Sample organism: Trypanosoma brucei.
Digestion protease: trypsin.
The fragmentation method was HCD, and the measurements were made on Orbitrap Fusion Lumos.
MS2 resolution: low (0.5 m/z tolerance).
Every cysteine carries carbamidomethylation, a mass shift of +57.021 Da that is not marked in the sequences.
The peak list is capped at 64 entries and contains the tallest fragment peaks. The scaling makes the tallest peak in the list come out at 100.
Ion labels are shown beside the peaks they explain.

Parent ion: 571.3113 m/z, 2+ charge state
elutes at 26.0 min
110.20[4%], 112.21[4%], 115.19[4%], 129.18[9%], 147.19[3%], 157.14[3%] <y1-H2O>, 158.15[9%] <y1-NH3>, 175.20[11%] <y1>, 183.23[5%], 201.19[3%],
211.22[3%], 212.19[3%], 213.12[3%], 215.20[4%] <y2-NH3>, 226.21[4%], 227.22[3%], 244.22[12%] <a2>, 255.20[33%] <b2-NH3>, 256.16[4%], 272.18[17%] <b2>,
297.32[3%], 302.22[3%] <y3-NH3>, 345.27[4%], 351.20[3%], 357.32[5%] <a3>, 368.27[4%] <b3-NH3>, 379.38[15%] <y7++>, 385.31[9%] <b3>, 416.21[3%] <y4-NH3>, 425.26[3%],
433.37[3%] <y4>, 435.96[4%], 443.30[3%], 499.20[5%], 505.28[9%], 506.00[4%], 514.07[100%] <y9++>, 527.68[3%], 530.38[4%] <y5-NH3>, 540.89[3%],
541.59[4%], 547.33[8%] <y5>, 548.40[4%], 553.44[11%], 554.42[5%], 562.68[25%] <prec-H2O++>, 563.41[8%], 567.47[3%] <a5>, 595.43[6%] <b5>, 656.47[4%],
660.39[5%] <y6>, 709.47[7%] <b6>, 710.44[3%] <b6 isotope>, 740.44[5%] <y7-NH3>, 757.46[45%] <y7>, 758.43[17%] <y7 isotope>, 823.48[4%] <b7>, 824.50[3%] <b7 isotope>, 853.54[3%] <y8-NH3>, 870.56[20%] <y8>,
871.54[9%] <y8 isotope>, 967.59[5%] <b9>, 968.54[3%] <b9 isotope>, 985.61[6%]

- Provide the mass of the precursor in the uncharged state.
  Applying (m/z − 1.00728) × 2 yields 1140.608 Da.

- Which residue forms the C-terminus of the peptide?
  R = arginine.

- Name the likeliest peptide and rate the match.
  1. DRLPLNNSGR	99%

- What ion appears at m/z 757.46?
  m/z 757.46 is identified as y7, representing the last 7 residues (PLNNSGR), charge 1+.

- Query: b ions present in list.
  b2, b3, b5, b6, b7 and b9.